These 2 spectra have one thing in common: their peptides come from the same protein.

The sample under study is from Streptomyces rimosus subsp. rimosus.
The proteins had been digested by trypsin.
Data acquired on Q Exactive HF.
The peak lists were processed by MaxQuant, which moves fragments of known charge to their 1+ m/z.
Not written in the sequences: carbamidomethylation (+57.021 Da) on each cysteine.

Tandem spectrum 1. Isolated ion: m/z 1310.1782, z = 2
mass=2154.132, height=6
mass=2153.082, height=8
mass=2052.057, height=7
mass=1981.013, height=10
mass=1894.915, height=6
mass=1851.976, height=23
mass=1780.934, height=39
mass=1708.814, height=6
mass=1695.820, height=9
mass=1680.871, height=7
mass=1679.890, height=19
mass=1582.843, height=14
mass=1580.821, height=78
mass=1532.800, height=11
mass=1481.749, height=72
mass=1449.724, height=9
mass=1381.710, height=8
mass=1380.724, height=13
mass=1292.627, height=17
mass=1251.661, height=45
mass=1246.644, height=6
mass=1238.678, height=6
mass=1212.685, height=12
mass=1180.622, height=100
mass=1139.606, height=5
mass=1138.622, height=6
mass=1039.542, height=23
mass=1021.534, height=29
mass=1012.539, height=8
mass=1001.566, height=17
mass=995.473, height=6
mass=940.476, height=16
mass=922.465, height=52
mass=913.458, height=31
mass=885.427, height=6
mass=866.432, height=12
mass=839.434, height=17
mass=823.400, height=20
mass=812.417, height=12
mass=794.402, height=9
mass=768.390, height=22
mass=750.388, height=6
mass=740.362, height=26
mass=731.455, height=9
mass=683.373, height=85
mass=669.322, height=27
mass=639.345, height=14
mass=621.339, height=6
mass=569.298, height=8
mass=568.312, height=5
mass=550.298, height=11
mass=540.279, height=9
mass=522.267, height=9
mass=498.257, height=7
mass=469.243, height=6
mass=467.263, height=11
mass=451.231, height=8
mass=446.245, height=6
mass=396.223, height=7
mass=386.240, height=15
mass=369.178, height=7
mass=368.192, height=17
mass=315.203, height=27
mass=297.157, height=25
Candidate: VPAQATAEATVVTEAPAVTEPAEAPAK
Est. probability: 99%
Assigned peaks: 1180.62 [y12], 683.37 [y7], 1580.82 [y16], 1481.75 [y15], 922.47 [b10-H2O], 1251.66 [y13], 1780.93 [y18], 913.46 [y9], 1021.53 [b11-H2O], 315.20 [y3], 297.16 [int PAQ], 1039.54 [b11], 1851.98 [y19], 768.39 [b8], 1679.89 [y17], 368.19 [int PAQA], 839.43 [b9], 940.48 [b10], 386.24 [y4], 639.35 [b7], 812.42 [y8], 467.26 [b5], 550.30 [b6-H2O], 1981.01 [y20], 540.28 [int PAQATA], 794.40 [y8-H2O], 2153.08 [y22], 569.30 [y6-NH3], 1012.54 [y10], 498.26 [y5-NH3], 2052.06 [y21], 396.22 [b4], 369.18 [int EAPA], 1138.62 [b12], 750.39 [b8-H2O], 469.24 [int PAQAT], 621.34 [b7-H2O], 568.31 [b6]

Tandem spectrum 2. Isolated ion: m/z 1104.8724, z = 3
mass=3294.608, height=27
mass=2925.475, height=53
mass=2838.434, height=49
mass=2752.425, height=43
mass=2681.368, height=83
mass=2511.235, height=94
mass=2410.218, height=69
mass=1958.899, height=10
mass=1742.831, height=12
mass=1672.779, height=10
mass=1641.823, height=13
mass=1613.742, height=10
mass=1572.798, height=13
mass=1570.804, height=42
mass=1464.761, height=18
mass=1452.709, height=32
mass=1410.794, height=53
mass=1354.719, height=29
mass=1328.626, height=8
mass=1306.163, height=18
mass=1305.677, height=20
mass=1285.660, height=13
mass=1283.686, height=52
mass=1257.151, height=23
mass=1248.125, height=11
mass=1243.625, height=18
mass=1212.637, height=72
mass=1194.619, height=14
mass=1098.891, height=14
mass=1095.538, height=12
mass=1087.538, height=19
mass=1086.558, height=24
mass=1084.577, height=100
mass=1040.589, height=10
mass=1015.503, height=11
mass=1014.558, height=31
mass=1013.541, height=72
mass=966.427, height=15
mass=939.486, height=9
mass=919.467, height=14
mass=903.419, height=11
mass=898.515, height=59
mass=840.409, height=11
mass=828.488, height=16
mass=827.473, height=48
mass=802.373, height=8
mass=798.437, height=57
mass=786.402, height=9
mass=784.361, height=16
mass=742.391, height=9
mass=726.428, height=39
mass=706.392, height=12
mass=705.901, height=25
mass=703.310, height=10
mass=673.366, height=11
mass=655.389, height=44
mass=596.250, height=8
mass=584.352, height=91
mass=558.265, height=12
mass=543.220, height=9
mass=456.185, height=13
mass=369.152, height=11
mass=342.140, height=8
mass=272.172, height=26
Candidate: GGSGGASSAAVTPARDESIASEAAQADATAAPSKPR
Est. probability: 99%
Assigned peaks: 1084.58 [y11], 2511.24 [y25], 584.35 [y5], 2681.37 [y27], 1013.54 [y10], 1212.64 [y12], 2410.22 [y24], 898.52 [y9], 1283.69 [y13], 827.47 [y8], 655.39 [y6], 2752.43 [y28], 1570.80 [y16], 726.43 [y7], 1354.72 [y14], 272.17 [y2], 1305.68 [y26++], 784.36 [b11-H2O], 1194.62 [y12-H2O], 1098.89 [precursor-H2O+++], 456.19 [b7-H2O], 1641.82 [y17], 1742.83 [b20], 369.15 [b6-H2O], 903.42 [b12], 703.31 [b10], 1958.90 [b22], 742.39 [y15++], 543.22 [b8-H2O], 802.37 [b11]

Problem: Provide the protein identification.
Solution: RNA helicase (cshA, A0ABY3Z3Z7).

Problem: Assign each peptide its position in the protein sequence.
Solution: GGSGGASSAAVTPARDESIASEAAQADATAAPSKPR (469-504), VPAQATAEATVVTEAPAVTEPAEAPAK (541-567).

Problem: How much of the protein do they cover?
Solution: The protein has 873 residues and they cover 63 of them (7%).